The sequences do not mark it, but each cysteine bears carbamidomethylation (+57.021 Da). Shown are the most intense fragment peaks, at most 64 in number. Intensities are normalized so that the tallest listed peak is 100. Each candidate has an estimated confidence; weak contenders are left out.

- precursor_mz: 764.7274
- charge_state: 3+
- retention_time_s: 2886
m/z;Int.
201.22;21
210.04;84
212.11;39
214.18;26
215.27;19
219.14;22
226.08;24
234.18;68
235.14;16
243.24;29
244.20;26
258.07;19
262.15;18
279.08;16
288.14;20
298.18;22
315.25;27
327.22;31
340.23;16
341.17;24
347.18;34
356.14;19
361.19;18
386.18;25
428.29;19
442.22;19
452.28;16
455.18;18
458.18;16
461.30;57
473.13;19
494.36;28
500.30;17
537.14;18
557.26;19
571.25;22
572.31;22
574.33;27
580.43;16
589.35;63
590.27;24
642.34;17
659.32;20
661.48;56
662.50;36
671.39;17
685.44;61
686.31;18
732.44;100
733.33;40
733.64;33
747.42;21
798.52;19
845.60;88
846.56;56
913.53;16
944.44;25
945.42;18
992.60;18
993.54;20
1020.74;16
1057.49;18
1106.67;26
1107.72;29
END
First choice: MSNKQPNSGIENFLASLNISK (very strong, 99%)
Modifications: none | Theoretical neutral mass: 2291.1580 Da | Error: +1.0 ppm | Explained intensity: 41% | Cleavages seen: 13 of 20 | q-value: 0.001 | Source protein: 5'-3' exoribonuclease 1 (XRN1, Q8IZH2) | Organism: Homo sapiens
Fragment matches:
  219.14 b2
  234.18 y2
  347.18 y3
  461.30 y4
  571.25 b5-H2O
  574.33 y5
  589.35 b5
  590.27 b5 M+1
  661.48 y6
  732.44 y7
  733.33 y7 M+1
  845.60 y8
  846.56 y8 M+1
  944.44 b9
  945.42 b9 M+1
  992.60 y9
  1057.49 b10
  1106.67 y10

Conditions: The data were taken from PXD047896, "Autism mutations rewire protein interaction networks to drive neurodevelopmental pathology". The material is from Homo sapiens. Experimental condition: method: Orbitrap Fusion Lumos, label-free. The digest was prepared with trypsin. Note that fragmentation was by HCD. The fragment scans are low resolution (about ±0.5 m/z).